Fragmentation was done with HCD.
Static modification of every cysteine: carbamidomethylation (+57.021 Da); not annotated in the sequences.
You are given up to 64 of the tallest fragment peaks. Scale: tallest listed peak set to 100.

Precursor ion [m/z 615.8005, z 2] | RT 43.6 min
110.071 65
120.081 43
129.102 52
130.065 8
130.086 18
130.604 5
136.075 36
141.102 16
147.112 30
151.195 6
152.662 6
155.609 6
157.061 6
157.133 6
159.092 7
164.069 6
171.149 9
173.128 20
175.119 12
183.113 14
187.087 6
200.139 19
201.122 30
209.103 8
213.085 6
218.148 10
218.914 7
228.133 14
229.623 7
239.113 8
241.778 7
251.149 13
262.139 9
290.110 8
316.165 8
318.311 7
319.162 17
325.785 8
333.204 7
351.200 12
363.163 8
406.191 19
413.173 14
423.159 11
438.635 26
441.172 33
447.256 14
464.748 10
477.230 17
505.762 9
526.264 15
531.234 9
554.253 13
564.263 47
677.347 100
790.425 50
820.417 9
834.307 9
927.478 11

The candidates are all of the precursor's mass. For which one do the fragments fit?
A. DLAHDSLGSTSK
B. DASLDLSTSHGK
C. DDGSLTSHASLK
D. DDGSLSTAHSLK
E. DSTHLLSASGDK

Which one? E, DSTHLLSASGDK.

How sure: secure
Fragment ions:
110.07: H immonium
129.10: y1-H2O
130.09: y1-NH3
147.11: y1
173.13: internal-LS-CO
183.11: internal-LS-H2O
201.12: internal-LS
239.11: internal-TH
251.15: internal-HL
262.14: y2
319.16: y3
406.19: y4
423.16: b4-H2O
441.17: b4
477.23: y5
505.76: y10-H2O 2+
526.26: a5
554.25: b5
564.26: y6
677.35: y7
790.43: y8
927.48: y9